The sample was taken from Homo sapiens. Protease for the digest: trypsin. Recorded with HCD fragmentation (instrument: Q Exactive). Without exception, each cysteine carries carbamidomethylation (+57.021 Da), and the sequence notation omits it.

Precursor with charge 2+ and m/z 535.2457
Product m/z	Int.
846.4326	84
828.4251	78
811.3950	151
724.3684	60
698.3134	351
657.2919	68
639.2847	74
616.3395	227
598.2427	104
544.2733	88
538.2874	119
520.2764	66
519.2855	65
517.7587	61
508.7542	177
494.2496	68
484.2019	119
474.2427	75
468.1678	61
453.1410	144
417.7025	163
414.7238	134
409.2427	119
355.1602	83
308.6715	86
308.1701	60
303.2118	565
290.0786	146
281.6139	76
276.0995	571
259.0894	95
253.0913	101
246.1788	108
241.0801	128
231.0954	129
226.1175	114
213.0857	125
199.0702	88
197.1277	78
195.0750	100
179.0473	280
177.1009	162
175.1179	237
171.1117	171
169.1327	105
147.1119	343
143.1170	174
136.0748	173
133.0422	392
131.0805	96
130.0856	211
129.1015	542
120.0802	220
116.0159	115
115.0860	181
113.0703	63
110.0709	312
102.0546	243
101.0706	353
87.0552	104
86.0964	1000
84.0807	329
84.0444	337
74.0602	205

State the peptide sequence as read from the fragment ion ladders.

The uncharged mass of the precursor at m/z 535.2457 (2+) is 1068.477 Da.

Reading the y ions from the C-terminus, with water plus a proton (19.018) as the start:
y1 147.1119: +128.0941 = K
y2 246.1788: +99.0669 = V
y3 409.2427: +163.0639 = Y
y4 538.2874: +129.0447 = E
y5 698.3134: +160.0260 = C(+57.02)
y6 811.3950: +113.0816 = L/I
From the final y ion to the full peptide (MH+): 258.09 = perhaps E + E

Reading, N- to C-terminus: [gap 258.09]LCEYVK (unresolved stretches are given as masses). L is written for L/I.

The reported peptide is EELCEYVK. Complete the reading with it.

EE accounts for the 258.09 gap (calc. 258.085).
Its calculated mass is 1068.480 Da, and the precursor gives 1068.477.

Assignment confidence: secure, 99%
Fragment assignments: 86.0964 (imm. L/I); 129.1015 (y1-H2O); 133.0422 (imm. C(cam)); 698.3134 (y5); 147.1119 (y1); 84.0444 (imm. E-H2O); 84.0807 (imm. K-NH3); 102.0546 (a1); 130.0856 (y1-NH3); 136.0748 (imm. Y); 811.3950 (y6); 453.1410 (internal CEY); 231.0954 (a2); 241.0801 (b2-H2O); 538.2874 (y4); 409.2427 (y3); 246.1788 (y2); 259.0894 (b2); 520.2764 (y4-H2O)